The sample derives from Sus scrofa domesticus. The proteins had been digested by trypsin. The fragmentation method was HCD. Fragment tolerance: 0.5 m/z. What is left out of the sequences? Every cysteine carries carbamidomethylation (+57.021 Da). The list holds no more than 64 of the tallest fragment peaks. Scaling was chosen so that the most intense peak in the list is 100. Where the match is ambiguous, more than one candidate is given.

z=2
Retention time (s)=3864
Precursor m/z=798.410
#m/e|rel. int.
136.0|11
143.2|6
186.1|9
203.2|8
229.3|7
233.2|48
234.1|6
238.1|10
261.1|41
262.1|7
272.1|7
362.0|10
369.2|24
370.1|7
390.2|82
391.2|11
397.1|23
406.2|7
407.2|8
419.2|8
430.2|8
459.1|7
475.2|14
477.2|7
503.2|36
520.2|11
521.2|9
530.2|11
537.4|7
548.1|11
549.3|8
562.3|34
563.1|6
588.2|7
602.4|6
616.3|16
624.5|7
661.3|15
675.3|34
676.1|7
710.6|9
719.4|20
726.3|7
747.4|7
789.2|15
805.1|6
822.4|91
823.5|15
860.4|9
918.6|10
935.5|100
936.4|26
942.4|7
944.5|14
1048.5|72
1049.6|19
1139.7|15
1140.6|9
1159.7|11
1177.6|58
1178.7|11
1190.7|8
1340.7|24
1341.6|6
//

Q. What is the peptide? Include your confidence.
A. ASPYEIIFLRDSQG, confident, 99%

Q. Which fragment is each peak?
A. 136.0 imm(Y) | 186.1 y2-H2O | 238.1 b3-H2O | 406.2 y4 | 419.2 b4 | 520.2 a5 | 530.2 b5-H2O | 548.1 b5 | 562.3 y5 | 563.1 y5 iso1 | 661.3 b6 | 675.3 y6 | 719.4 y12^2 | 789.2 p-H2O^2 | 822.4 y7 | 823.5 y7 iso1 | 935.5 y8 | 936.4 y8 iso1 | 1048.5 y9 | 1049.6 y9 iso1 | 1159.7 y10-H2O | 1177.6 y10 | 1178.7 y10 iso1 | 1190.7 b10 | 1340.7 y11 | 1341.6 y11 iso1

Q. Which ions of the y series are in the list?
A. y4, y5, y6, y7, y8, y9, y10, y11 and y12.

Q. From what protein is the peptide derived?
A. Major seminal plasma glycoprotein PSP-I (P35495), residues 120 to 133; the same sequence is also encoded elsewhere (other genes: 2).

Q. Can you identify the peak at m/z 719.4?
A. What appears at m/z 719.4 is y12^2, namely the last 12 residues (PYEIIFLRDSQG), charge 2+.